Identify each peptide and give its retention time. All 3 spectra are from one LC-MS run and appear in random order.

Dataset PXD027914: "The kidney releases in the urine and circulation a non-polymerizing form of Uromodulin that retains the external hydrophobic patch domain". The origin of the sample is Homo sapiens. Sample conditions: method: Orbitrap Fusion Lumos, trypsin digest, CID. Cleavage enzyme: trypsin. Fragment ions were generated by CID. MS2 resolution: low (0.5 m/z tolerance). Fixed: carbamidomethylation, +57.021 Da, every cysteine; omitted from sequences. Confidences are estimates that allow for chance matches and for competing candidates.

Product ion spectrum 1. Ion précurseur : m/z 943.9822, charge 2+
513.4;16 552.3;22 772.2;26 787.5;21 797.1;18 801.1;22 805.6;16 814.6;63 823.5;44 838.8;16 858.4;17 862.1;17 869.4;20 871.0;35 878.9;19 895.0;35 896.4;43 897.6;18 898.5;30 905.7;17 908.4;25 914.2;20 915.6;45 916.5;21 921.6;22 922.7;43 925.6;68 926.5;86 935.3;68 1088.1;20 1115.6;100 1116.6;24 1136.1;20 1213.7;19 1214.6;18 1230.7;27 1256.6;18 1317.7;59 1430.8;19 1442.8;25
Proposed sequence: LQQSISDAEQRGENALK, probability 99%
Peak labels: b5-H2O at 552.3; y7 at 787.5; b15^2+ or y15-H2O^2+ at 814.6; y15^2+ at 823.5; b16^2+ at 871.0; y8-NH3 at 898.5; y8 at 915.6; y8 13C at 916.5; precursor-H2O^2+ at 935.3; y10 at 1115.6; y10 13C at 1116.6; y11-NH3 at 1213.7; y11-NH3 13C at 1214.6; y11 at 1230.7; b11 at 1256.6; y12 at 1317.7; y13 at 1430.8; b13 at 1442.8
RT: 49.6 min

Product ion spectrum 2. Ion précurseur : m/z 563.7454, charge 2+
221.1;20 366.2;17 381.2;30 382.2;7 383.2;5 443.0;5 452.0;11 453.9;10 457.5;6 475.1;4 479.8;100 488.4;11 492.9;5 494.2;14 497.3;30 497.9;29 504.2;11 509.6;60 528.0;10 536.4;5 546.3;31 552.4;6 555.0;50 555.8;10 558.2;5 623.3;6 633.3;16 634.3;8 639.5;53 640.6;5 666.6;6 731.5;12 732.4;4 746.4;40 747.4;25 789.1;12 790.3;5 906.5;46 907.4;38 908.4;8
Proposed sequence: ARFEELCSD, probability 99%
Peak labels: y2 at 221.1; y3 at 381.2; y3 13C at 382.2; b7^2+ at 453.9; y4 at 494.2; b8^2+ at 497.3; b4 at 504.2; precursor-H2O^2+ at 555.0; y5 at 623.3; b5 at 633.3; b5 13C at 634.3; b6 at 746.4; b6 13C at 747.4; b7 at 906.5
RT: 34.0 min

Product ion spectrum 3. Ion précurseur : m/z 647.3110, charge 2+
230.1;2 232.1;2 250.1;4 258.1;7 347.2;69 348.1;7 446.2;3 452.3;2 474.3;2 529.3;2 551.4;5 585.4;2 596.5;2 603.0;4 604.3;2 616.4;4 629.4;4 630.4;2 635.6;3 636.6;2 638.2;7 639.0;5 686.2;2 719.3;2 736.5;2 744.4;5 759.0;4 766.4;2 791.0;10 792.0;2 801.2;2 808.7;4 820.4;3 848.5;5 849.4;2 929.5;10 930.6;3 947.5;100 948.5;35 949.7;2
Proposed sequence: VFVGATDSAVPCA, probability 99%
Peak labels: y2-H2O at 232.1; y2 at 250.1; y3 at 347.2; y4 at 446.2; b5 at 474.3; y6 at 604.3; y8 at 820.4; b9 at 848.5; b9 13C at 849.4; b10-H2O at 929.5; b10-H2O 13C at 930.6; b10 at 947.5
RT: 72.1 min